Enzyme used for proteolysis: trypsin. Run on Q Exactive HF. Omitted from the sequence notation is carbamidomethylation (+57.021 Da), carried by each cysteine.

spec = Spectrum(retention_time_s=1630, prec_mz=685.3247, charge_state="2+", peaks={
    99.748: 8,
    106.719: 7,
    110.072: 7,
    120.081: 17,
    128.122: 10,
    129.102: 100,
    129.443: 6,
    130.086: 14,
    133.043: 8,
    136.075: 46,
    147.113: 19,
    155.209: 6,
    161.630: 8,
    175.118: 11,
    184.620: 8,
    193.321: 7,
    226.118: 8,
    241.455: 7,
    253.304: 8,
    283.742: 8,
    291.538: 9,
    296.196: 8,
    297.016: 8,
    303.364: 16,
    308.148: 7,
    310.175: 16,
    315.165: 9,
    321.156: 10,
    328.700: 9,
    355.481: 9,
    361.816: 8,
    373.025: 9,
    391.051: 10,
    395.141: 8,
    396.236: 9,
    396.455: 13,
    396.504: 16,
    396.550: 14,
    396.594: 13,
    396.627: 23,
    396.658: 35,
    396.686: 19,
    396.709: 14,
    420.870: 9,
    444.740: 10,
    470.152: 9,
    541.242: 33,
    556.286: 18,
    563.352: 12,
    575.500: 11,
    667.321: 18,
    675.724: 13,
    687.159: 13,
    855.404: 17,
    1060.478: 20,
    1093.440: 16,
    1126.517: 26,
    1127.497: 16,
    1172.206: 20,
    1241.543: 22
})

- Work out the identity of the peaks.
  y1-H2O (129.10), y1-NH3 (130.09), imm(C(cam)) (133.04), imm(Y) (136.08), y1 (147.11), b2-H2O (226.12), y2 (310.18), b3 (315.17), y4 (541.24), y7 (855.40), b10 (1060.48), y10 (1126.52), y11 (1241.54)

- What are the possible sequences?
  #1 KDAAENSLCAYK (prob. 0.99)

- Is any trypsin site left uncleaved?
  1, located after K1.